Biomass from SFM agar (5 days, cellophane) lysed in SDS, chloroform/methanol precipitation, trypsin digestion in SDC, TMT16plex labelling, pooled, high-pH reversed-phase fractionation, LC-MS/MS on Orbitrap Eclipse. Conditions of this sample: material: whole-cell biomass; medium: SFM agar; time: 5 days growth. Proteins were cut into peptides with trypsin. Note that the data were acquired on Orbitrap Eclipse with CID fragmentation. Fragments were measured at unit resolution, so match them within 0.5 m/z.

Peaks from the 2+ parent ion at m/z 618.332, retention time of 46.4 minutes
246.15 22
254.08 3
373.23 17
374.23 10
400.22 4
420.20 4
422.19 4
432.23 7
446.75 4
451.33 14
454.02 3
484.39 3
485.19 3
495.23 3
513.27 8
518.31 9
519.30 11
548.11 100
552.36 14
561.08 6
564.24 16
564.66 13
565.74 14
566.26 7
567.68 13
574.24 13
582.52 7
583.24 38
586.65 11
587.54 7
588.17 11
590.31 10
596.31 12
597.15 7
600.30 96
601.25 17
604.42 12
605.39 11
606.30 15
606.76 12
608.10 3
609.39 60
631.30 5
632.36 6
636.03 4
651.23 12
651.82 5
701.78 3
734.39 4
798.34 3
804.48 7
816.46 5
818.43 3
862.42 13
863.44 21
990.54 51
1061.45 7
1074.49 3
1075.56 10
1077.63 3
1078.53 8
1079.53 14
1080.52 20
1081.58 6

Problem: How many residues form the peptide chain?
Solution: Peptide length = 9 residues.

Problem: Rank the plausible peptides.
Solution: (+304.21)-DELAAADAR (prob. 90%)

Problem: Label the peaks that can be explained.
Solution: [(246.15, "y2"), (432.23, "y4"), (574.24, "y6"), (816.46, "y8"), (420.20, "b1"), (804.48, "b5"), (990.54, "b7"), (1061.45, "b8"), (485.19, "y5-H2O"), (798.34, "y8-H2O"), (609.39, "precursor-H2O²⁺")]

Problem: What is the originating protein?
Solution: HipA-like kinase domain-containing protein (KY5_6600, A0A291QJ90), residues 261 to 269.